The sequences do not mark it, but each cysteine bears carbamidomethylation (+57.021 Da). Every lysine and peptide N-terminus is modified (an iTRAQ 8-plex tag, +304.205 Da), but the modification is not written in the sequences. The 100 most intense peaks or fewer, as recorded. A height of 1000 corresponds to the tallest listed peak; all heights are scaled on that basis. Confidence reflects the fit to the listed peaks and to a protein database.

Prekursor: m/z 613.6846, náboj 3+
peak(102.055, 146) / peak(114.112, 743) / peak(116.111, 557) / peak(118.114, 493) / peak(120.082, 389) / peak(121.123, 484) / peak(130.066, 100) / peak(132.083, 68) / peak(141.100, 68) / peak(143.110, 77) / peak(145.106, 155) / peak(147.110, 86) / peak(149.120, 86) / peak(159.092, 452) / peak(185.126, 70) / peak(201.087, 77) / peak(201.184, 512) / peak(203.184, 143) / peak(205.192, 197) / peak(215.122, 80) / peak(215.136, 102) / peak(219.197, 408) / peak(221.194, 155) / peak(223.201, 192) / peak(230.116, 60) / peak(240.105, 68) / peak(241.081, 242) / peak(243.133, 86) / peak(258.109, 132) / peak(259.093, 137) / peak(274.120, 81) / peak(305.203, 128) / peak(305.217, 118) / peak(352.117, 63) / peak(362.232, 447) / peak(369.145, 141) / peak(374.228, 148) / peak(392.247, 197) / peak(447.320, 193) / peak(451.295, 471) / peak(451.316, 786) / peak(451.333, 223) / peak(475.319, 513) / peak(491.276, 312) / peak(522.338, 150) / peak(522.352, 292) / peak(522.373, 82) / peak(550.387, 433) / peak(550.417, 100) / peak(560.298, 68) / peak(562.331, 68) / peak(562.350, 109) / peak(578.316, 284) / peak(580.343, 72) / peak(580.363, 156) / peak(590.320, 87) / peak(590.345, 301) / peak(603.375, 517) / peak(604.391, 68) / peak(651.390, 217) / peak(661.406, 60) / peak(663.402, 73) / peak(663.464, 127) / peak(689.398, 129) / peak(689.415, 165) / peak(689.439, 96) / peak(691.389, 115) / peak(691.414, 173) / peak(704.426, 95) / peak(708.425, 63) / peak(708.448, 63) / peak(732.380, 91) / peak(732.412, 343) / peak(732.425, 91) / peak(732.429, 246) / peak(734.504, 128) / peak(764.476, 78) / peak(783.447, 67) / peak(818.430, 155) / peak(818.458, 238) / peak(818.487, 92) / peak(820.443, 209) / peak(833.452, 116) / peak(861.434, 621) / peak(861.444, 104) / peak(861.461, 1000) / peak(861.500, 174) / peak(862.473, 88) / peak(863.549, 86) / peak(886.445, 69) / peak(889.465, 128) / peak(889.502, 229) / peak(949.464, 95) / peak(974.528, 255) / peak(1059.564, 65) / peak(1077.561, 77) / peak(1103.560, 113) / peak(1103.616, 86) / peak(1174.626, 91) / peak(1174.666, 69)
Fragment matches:
102.055,imm(E)
114.112,reporter
116.111,reporter
118.114,reporter
121.123,reporter
159.092,imm(W)
374.228,y4-17(2+)
451.316,y1
491.276,b2
562.350,a3
580.363,y2
590.345,b3
651.390,y3
689.415,b4
732.412,y10(2+)
764.476,y4
818.458,b5
861.500,a6
889.502,b6
First choice: ADVVEAWIAEK
Match confidence: 99%
Elemental formula: C70[13C]14H135N19[15N]2O24
Monoisotopic mass: 1838.0399 Da
Bonds covered: 10 of 10
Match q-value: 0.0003
Protein match: Spectrin alpha, erythrocytic 1 (SPTA1, A0ABI7X200)
Location: 1954-1964
Organism: Felis catus
Residues whose order the peaks leave open: none

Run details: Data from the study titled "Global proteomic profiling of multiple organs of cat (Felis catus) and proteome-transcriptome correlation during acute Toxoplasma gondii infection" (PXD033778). Origin (species): Felis catus. Conditions of this sample: time: 7 days post-infection. Proteolytic enzyme: trypsin. Acquired on TripleTOF 5600.